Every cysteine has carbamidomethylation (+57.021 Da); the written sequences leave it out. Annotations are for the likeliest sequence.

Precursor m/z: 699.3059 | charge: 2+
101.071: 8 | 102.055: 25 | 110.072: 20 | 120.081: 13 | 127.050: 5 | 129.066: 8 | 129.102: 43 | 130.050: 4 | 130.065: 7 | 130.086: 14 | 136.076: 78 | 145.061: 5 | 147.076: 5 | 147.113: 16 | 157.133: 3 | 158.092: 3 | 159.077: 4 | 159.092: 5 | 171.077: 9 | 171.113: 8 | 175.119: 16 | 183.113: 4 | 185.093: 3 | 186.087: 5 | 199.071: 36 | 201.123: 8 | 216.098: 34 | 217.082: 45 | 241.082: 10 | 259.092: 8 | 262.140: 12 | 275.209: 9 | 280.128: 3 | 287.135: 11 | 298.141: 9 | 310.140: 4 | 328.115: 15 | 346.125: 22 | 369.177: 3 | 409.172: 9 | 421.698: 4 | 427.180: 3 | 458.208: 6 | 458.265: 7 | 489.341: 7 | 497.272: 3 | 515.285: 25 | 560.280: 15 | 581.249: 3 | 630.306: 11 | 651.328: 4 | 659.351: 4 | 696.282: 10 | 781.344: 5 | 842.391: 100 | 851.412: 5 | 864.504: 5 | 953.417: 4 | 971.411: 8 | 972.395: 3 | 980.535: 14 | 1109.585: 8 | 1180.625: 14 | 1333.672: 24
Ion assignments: {"y1": 147.113, "y2": 262.140, "y4": 458.265, "y5": 515.285, "y6": 630.306, "y8": 842.391, "y8++": 421.698, "b3": 298.141, "b4": 427.180, "y1-H2O": 129.102, "y1-NH3": 130.086, "y5-H2O": 497.272, "y9-H2O": 953.417, "b3-H2O": 280.128, "b4-H2O": 409.172, "a2": 183.113, "int(PDD)": 328.115, "int(SEE)": 346.125, "int(DGPV)": 369.177, "imm. Q": 101.071, "imm. E": 102.055}
Peptide call: (pyro)-QVSEEPDDGPVDK (99%)
Explained intensity: 40%; Backbone bonds with an ion: 8 of 12; Source protein: DNA/RNA-binding protein Alba-like domain-containing protein (Tb11.02.2040, Q385X1); Location: 74-86; Residues the ladder does not order: Q1-S3, P6-D7, P10-V11

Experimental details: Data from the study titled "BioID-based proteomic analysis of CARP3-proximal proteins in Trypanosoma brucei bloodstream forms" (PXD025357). The sample is from Trypanosoma brucei. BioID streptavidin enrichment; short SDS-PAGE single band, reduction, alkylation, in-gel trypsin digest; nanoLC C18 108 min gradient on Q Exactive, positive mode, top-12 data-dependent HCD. Recorded for this sample: material: cells; time: bloodstream form. The digesting enzyme was trypsin. Source instrument: Q Exactive. Note that fragments of known charge are reported as if singly charged.